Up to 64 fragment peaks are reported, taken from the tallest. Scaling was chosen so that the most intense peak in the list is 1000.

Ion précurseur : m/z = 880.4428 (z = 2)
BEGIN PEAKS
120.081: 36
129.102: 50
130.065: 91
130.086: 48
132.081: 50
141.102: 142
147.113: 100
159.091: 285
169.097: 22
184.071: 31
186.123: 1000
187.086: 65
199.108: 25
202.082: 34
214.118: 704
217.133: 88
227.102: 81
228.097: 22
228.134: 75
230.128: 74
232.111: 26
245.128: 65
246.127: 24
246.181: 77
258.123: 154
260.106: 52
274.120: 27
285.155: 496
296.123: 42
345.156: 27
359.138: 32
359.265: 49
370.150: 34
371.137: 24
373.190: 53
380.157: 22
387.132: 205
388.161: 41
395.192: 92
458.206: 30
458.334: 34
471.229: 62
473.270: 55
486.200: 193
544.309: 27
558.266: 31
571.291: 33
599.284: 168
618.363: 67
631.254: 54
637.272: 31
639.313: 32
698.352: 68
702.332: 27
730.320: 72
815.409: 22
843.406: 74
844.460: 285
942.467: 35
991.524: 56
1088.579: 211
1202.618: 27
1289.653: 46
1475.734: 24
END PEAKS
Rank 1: (cam)-GVAWSNPFPEC(cam)VIVK, probability 0.75
Observed mass: 1758.871 Da
Peak identities:
120.081 Imm-F
129.102 y1-H2O
130.086 y1-NH3
147.113 y1
159.091 Imm-W
184.071 int(SN-H2O)
186.123 a2
199.108 int(PE-CO)
202.082 int(SN)
214.118 b2
217.133 int(PF-CO)
227.102 int(PE)
230.128 int(AW-CO)
232.111 int(C(cam)V-CO)
245.128 int(PF)
246.181 y2
258.123 int(AW)
260.106 int(C(cam)V)
274.120 int(WS)
285.155 b3
345.156 int(AWS)
359.265 y3
370.150 int(WSN-H2O)
373.190 int(C(cam)VI)
387.132 int(PEC(cam))
388.161 int(WSN)
458.334 y4
471.229 b4
486.200 int(PEC(cam)V)
558.266 b5
599.284 int(PEC(cam)VI)
618.363 y5
631.254 int(PFPEC(cam))
698.352 int(PEC(cam)VIV)
730.320 int(PFPEC(cam)V)
844.460 y7
991.524 y8
1088.579 y9
1202.618 y10
1289.653 y11
1475.734 y12

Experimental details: This one is from Mus musculus. Cleavage enzyme: trypsin. Instrument: Q Exactive.